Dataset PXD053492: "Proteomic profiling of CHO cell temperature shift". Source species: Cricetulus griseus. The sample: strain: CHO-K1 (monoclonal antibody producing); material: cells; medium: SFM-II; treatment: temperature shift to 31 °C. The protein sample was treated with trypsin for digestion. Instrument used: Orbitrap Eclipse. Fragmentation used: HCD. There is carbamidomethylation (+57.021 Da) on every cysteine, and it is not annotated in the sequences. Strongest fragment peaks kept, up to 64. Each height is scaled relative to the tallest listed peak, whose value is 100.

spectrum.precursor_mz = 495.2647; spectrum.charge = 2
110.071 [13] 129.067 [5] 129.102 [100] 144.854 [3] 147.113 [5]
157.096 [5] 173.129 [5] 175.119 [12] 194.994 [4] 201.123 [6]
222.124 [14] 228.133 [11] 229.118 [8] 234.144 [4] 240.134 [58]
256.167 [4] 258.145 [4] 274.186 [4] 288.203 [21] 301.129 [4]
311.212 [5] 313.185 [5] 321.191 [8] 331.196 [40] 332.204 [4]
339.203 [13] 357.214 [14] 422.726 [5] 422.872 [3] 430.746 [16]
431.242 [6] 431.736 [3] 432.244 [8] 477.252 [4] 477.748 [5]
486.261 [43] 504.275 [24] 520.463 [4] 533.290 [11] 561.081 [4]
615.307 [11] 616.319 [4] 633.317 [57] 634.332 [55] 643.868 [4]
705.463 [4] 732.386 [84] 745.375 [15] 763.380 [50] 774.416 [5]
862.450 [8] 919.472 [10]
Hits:
  EKVESELR [fairly confident]
PTMs: none
Elemental formula: C41H72N12O16
Intensity explained: 45%
Order taken from the database: S5-E6
Marked peaks: 175.119: y1, 201.123: int VE-CO, 229.118: int VE, 240.134: b2-H2O, 258.145: b2, 288.203: y2, 339.203: b3-H2O, 357.214: b3, 430.746: y7++, 486.261: b4, 504.275: y4, 615.307: y5-H2O, 633.317: y5, 732.386: y6